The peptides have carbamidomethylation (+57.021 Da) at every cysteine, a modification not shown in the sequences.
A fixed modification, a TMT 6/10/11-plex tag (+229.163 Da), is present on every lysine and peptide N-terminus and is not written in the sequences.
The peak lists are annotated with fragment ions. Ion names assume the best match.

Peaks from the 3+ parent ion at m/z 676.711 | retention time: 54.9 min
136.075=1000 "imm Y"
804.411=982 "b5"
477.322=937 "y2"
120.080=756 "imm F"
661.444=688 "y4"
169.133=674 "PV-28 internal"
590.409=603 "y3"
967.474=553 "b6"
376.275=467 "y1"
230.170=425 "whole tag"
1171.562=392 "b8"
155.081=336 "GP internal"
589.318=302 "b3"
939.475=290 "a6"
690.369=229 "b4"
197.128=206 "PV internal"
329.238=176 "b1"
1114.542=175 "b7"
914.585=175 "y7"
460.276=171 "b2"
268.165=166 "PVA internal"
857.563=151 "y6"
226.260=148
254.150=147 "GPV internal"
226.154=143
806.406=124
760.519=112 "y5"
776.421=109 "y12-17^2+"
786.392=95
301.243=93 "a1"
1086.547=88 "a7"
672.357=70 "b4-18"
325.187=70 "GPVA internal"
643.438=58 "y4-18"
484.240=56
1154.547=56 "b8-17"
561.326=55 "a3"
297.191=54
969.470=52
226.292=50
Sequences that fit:
1) VMETNYFGPVALTK, almost certain, 99%
Mods: only the fixed ones; Chemical formula: C88[13C]8H152N18[15N]2O25S; Theoretical neutral mass: 2027.1167 Da; Explained intensity: 94%; Backbone bonds with an ion: 13 of 13; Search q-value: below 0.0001; Order not shown by the fragments: none

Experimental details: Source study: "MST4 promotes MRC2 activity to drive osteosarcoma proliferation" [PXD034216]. Origin (species): Homo sapiens. Cell pellets lysed in SDT buffer, FASP trypsin digestion, TMT 6-plex labelling, high-pH reverse-phase fractionation, nanoLC C18 separation, Orbitrap data-dependent top10 HCD acquisition in positive mode. Sample conditions: strain: SaOS-2; material: osteosarcoma cells; tmt mix: MST4 overexpression and empty vector control, three replicates each. The digest was prepared with trypsin. Instrument used: Orbitrap Fusion. Fragmentation used: HCD.